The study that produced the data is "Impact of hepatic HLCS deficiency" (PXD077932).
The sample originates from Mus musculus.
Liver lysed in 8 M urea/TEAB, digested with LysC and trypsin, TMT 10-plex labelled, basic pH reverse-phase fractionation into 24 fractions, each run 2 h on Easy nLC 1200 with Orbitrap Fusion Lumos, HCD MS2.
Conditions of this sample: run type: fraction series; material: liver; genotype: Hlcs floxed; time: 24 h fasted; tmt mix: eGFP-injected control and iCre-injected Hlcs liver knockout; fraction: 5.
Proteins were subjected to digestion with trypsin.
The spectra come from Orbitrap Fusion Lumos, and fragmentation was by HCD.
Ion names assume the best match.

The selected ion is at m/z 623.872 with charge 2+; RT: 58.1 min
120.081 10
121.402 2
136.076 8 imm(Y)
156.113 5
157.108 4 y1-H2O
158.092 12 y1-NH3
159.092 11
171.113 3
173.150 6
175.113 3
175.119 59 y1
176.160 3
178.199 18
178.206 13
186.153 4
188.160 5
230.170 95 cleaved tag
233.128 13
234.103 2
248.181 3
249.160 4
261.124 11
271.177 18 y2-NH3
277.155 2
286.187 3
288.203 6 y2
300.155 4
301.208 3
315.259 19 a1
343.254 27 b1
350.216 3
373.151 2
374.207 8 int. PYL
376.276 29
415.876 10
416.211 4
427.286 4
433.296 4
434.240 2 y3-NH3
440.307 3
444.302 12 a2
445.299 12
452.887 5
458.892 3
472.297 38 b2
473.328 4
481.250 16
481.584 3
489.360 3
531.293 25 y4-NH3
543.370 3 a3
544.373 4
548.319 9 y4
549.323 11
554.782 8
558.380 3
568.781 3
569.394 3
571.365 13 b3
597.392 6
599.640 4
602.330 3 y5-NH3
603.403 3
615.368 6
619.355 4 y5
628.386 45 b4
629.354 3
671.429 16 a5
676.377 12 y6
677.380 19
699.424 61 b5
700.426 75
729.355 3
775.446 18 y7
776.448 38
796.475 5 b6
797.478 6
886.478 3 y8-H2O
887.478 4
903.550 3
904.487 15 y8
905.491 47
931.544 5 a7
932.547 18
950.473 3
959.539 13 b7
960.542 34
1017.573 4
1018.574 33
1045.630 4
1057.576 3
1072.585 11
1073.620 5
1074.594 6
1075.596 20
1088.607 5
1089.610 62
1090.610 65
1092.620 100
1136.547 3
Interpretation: [+229.1629]-LEVGAPYLR
Assignment confidence: 99%
PTMs: a TMT 6/10/11-plex tag on the N-terminus
Calculated monoisotopic mass: 1245.7284 Da
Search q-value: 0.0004
From protein: Protocadherin 1 (Pcdh1, Q8CFX3)
Residues: 70-78
Residues the ladder does not order: none